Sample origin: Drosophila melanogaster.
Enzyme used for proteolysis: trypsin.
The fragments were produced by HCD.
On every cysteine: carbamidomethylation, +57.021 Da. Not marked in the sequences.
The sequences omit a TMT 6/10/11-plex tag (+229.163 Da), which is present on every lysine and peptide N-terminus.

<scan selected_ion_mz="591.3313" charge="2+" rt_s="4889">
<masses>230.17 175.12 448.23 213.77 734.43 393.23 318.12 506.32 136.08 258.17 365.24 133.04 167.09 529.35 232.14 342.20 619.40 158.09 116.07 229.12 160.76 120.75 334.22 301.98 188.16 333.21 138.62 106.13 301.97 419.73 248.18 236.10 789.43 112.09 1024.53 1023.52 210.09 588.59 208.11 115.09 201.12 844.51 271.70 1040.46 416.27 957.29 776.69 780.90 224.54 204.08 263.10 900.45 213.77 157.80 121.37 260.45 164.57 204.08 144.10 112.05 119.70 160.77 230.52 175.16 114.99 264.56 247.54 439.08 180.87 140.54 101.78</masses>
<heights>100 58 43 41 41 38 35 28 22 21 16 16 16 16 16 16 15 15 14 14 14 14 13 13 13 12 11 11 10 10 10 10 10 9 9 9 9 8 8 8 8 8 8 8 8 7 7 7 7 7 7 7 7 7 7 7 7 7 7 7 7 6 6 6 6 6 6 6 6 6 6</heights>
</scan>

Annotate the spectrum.
175.12,y1 +R
448.23,y3 +LC
789.43,y6 +LLD
393.23,b1 +Y
506.32,b2 +L
619.40,b3 +L
734.43,b4 +D
158.09,y1-NH3
318.12,y2-NH3
365.24,a1
342.20,LLD internal
112.09,imm. R-NH3
133.04,imm. C(cam)
136.08,imm. Y
230.17,whole tag

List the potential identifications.
YLLDLCR
How sure: fairly high, 90%

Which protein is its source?
Regulatory protein zeste (apt-RB, D3DMD0), residues 106 to 112; it is shared, with other genes numbering 1.

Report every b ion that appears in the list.
b1, b2, b3 and b4.

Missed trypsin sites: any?
Count: 0.

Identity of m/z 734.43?
What appears at m/z 734.43 is b4, namely the first 4 residues (YLLD), charge 1+.